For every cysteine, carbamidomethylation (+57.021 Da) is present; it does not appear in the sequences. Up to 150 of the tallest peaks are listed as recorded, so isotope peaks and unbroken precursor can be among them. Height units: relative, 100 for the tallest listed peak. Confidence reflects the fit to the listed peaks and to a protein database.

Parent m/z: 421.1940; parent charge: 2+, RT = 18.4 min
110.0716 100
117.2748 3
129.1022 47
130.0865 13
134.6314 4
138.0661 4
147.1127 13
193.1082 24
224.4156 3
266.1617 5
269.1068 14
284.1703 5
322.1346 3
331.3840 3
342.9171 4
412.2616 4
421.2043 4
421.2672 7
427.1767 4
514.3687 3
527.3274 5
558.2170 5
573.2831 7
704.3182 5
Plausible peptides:
* HMAMSHK - 0.99
Molecular formula: C34H56N12O9S2 | Monoisotopic mass: 840.3735 Da | Precursor mass error: -0.0 ppm | Matched intensity: 76% | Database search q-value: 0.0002 | Organism: Homo sapiens | Stretches of unproven order: A3-S5
Peaks accounted for: 110.0716 [H immonium], 129.1022 [y1-H2O], 269.1068 [b2], 130.0865 [y1-NH3], 147.1127 [y1], 573.2831 [y5], 284.1703 [y2], 558.2170 [b5], 704.3182 [y6], 266.1617 [y2-H2O], 427.1767 [internal AMSH], 322.1346 [b3-H2O]

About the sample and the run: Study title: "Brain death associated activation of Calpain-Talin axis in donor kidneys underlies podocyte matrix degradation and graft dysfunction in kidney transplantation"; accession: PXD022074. The material is from Homo sapiens. The protease here was trypsin. MS used: Q Exactive HF.